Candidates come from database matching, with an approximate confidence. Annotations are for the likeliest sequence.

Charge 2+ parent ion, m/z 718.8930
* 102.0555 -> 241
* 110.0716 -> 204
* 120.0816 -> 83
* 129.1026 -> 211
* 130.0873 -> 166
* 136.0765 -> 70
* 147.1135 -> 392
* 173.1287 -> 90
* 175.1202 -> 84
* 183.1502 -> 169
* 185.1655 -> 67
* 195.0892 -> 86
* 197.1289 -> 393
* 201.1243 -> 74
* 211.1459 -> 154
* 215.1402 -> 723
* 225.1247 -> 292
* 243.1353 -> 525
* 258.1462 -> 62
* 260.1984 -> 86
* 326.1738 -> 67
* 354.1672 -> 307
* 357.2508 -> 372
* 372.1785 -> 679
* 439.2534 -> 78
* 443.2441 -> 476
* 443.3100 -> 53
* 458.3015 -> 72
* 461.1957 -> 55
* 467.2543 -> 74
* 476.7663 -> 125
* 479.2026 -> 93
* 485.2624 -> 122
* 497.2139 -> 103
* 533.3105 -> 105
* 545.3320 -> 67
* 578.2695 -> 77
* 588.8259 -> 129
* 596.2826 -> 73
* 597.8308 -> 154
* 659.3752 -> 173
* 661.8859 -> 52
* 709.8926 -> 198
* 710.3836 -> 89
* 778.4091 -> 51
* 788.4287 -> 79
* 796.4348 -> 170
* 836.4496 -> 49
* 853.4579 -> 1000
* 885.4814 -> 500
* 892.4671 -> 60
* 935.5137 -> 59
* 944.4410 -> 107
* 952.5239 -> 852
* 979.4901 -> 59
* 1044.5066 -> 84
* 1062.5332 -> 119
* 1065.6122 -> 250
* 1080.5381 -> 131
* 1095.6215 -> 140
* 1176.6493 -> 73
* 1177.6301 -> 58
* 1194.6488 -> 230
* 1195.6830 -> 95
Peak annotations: 147.1135 is y1 | 260.1984 is y2 | 357.2508 is y3 | 458.3015 is y4 | 545.3320 is y5 | 659.3752 is y6 | 796.4348 is y7 | 853.4579 is y8 | 952.5239 is y9 | 476.7663 is y9++ | 1065.6122 is y10 | 533.3105 is y10++ | 1194.6488 is y11 | 597.8308 is y11++ | 243.1353 is b2 | 372.1785 is b3 | 485.2624 is b4 | 778.4091 is b7 | 979.4901 is b9 | 1080.5381 is b10 | 129.1026 is y1-H2O | 130.0873 is y1-NH3 | 1176.6493 is y11-H2O | 1177.6301 is y11-NH3 | 588.8259 is y11-H2O++ | 225.1247 is b2-H2O | 354.1672 is b3-H2O | 467.2543 is b4-H2O | 1062.5332 is b10-H2O | 102.0555 is a1 | 215.1402 is a2 | 709.8926 is prec-H2O++ | 710.3836 is prec-NH3++ | 183.1502 is int. PL-CO | 195.0892 is int. GH | 211.1459 is int. PL | 110.0716 is immonium H
Top candidate: ELEIVGHNSTPLK, almost certain, 99%
Precursor mass error: +3.0 ppm; Bonds covered: 11 of 12; From protein: Elongation factor Tu, mitochondrial (TUF1, P02992); Cleavage: one end was not made by the enzyme

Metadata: Sample from Saccharomyces cerevisiae. Experimental condition: material: mitochondria; genotype: wild type; method: Orbitrap Exploris 480, DDA positive mode. The protein sample was treated with trypsin for digestion. MS/MS fragmentation: HCD.